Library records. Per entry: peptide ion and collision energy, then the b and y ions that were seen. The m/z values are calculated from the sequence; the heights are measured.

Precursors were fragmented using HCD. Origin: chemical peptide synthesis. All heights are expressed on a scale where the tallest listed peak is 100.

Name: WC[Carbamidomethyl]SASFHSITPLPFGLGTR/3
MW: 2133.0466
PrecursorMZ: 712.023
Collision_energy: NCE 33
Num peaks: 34
175.1190 5 y1
276.1666 1 y2
333.1881 5 y3
347.1172 12 b2
374.2110 24 y7 2+
430.7531 1 y8 2+
434.1493 2 b3
438.6765 2 b7 2+
446.2722 2 y4
482.1925 6 b8 2+
503.2936 18 y5
529.8033 1 y10 2+
538.7346 1 b9 2+
589.2584 3 b10 2+
637.7848 1 b11 2+
650.3621 19 y6
694.3268 1 b12 2+
698.3908 5 y13 2+
747.4148 100 y7
771.9250 1 y14 2+
850.9596 1 y16 2+
860.4988 6 y8
876.3458 3 b7
894.4756 10 y17 2+
957.5516 63 y9
963.3777 3 b8
974.4909 11 y18 2+
1058.5994 28 y10
1076.4618 2 b9
1171.6833 9 y11
1177.5095 5 b10
1258.7155 14 y12
1387.6464 2 b12
1395.7743 3 y13

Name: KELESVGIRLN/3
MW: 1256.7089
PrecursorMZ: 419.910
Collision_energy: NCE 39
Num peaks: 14
133.0608 8 y1
246.1448 5 y2
250.6394 1 b4 2+
258.1448 8 b2
294.1554 1 b5 2+
371.2289 11 b3
402.2459 23 y3
500.2715 6 b4
515.3300 11 y4
563.3350 1 b10 2+
572.3515 100 y5
587.3035 14 b5
671.4199 4 y6
758.4519 2 y7

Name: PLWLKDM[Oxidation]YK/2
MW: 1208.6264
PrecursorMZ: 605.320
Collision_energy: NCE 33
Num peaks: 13
147.1128 96 y1
211.1441 100 b2
310.1761 18 y2
397.2234 50 b3
457.2115 18 y3
500.2520 58 y7 2+
510.3075 13 b4
556.7941 40 y8 2+
572.2385 34 y4
700.3334 62 y5
813.4175 71 y6
999.4968 89 y7
1112.5809 17 y8

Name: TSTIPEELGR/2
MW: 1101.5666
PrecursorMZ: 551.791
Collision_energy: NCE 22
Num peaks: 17
189.0870 5 b2
232.1404 1 y2
290.1347 12 b3
345.2245 1 y3
350.6848 14 y6 2+
403.2187 15 b4
407.2269 2 y7 2+
457.7507 2 y8 2+
474.2671 1 y4
500.2715 1 b5
501.2667 1 y9 2+
603.3097 1 y5
700.3624 100 y6
813.4465 5 y7
871.4407 1 b8
914.4942 8 y8
1001.5262 1 y9

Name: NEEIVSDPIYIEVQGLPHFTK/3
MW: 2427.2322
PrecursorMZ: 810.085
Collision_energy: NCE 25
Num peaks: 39
147.1128 3 y1
244.0928 96 b2
248.1605 7 y2
315.1739 1 y5 2+
373.1354 100 b3
395.2289 6 y3
400.2267 1 y7 2+
464.2560 1 y8 2+
486.2195 42 b4
513.7902 3 y9 2+
532.2878 2 y4
578.3115 2 y10 2+
585.2878 13 b5
629.3406 50 y5
634.8535 2 y11 2+
672.3199 3 b6
716.3852 6 y12 2+
742.4246 4 y6
772.9272 1 y13 2+
787.3469 3 b7
799.4461 23 y7
821.4536 39 y14 2+
878.9670 15 y15 2+
922.4831 48 y16 2+
927.5047 13 y8
972.0173 63 y17 2+
997.4836 3 b9
1017.5126 1 b18 2+
1026.5731 11 y9
1028.5593 28 y18 2+
1093.0806 25 y19 2+
1155.6157 19 y10
1157.6019 4 y20 2+
1160.5470 3 b10
1268.6997 12 y11
1431.7631 9 y12
1544.8472 1 y13
1641.8999 4 y14
1843.9589 1 y16